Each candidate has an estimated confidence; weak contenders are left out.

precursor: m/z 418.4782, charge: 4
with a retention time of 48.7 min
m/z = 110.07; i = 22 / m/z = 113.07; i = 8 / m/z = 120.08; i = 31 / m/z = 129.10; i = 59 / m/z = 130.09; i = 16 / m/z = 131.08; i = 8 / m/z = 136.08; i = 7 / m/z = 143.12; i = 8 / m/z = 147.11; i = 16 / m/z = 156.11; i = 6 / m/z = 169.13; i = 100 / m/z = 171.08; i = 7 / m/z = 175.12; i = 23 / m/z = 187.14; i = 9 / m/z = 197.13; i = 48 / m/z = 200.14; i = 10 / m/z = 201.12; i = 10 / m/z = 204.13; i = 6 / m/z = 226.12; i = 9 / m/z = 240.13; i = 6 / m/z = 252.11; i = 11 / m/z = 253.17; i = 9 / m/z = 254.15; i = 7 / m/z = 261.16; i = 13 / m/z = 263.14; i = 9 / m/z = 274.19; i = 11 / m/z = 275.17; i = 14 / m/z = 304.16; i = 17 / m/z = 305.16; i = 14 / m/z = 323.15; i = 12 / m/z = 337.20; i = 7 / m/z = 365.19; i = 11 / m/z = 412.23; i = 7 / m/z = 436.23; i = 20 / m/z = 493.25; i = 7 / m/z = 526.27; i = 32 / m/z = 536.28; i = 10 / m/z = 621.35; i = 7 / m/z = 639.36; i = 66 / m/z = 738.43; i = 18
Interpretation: IGTLEKEHNIFQNK
Match probability: 0.60
Not ruled out: other (0.40)
What each peak is: Imm-H at 110.07, Imm-F at 120.08, y1-H2O at 129.10, y1-NH3 at 130.09, y2 2+ at 131.08, a2 at 143.12, y1 at 147.11, b3-H2O at 254.15, y2 at 261.16, y4 at 536.28

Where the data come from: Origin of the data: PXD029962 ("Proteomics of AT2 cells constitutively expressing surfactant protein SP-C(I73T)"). Taxon: Mus musculus. Conditions of this sample: strain: C57BL/6J; material: isolated lung alveolar type 2 cells; genotype: wild type (WT/CreERT). The protease here was trypsin. These are HCD spectra acquired on Q Exactive HF.